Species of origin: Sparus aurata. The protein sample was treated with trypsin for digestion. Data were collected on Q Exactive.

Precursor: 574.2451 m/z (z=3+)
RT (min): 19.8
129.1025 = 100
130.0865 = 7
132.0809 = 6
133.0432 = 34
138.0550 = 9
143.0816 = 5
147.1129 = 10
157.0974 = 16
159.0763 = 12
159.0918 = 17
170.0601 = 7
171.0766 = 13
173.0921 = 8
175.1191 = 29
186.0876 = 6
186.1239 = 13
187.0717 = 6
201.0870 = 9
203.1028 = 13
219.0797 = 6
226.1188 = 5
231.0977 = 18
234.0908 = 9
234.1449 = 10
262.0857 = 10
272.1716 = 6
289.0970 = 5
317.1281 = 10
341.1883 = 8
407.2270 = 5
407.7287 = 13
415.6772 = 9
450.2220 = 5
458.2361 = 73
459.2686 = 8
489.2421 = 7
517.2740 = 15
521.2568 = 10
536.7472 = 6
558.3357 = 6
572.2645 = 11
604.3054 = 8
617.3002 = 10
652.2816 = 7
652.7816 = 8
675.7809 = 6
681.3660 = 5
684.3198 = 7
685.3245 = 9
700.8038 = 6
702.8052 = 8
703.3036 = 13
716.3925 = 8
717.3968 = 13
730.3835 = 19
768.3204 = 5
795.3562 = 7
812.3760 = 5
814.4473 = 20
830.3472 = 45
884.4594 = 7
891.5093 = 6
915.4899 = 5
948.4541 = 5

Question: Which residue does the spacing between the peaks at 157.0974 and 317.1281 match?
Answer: Measured gap 160.0307 versus residue mass 160.0306: a match to cysteine (C) with carbamidomethylation.

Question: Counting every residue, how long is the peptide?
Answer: 16 residues.

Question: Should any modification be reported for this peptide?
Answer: Yes, it is modified: carbamidomethylation on C3, carbamidomethylation on C5 and carbamidomethylation on C11.

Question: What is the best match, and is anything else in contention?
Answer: {"GVC[Carbamidomethyl]TC[Carbamidomethyl]AGGKPC[Carbamidomethyl]DPADR": "99%"}

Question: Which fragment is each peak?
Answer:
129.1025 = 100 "a(2)"
130.0865 = 7 "?"
132.0809 = 6 "?"
133.0432 = 34 "Imm-C(cam)"
138.0550 = 9 "?"
143.0816 = 5 "?"
147.1129 = 10 "?"
157.0974 = 16 "b(2)"
159.0763 = 12 "?"
159.0918 = 17 "?"
170.0601 = 7 "?"
171.0766 = 13 "?"
173.0921 = 8 "?"
175.1191 = 29 "y(1)"
186.0876 = 6 "internal-AGG"
186.1239 = 13 "?"
187.0717 = 6 "?"
201.0870 = 9 "?"
203.1028 = 13 "?"
219.0797 = 6 "?"
226.1188 = 5 "?"
231.0977 = 18 "?"
234.0908 = 9 "?"
234.1449 = 10 "?"
262.0857 = 10 "?"
272.1716 = 6 "?"
289.0970 = 5 "internal-C[Carbamidomethyl]AG"
317.1281 = 10 "b(3)"
341.1883 = 8 "?"
407.2270 = 5 "?"
407.7287 = 13 "?"
415.6772 = 9 "y(7)^2+"
450.2220 = 5 "?"
458.2361 = 73 "y(4)"
459.2686 = 8 "?"
489.2421 = 7 "?"
517.2740 = 15 "?"
521.2568 = 10 "?"
536.7472 = 6 "y(10)^2+"
558.3357 = 6 "?"
572.2645 = 11 "y(11)^2+"
604.3054 = 8 "?"
617.3002 = 10 "?"
652.2816 = 7 "y(12)^2+"
652.7816 = 8 "y(12)^2+ M+1"
675.7809 = 6 "?"
681.3660 = 5 "?"
684.3198 = 7 "?"
685.3245 = 9 "?"
700.8038 = 6 "?"
702.8052 = 8 "y(13)^2+"
703.3036 = 13 "y(13)^2+ M+1"
716.3925 = 8 "?"
717.3968 = 13 "?"
730.3835 = 19 "?"
768.3204 = 5 "?"
795.3562 = 7 "?"
812.3760 = 5 "?"
814.4473 = 20 "?"
830.3472 = 45 "y(7)"
884.4594 = 7 "?"
891.5093 = 6 "?"
915.4899 = 5 "?"
948.4541 = 5 "?"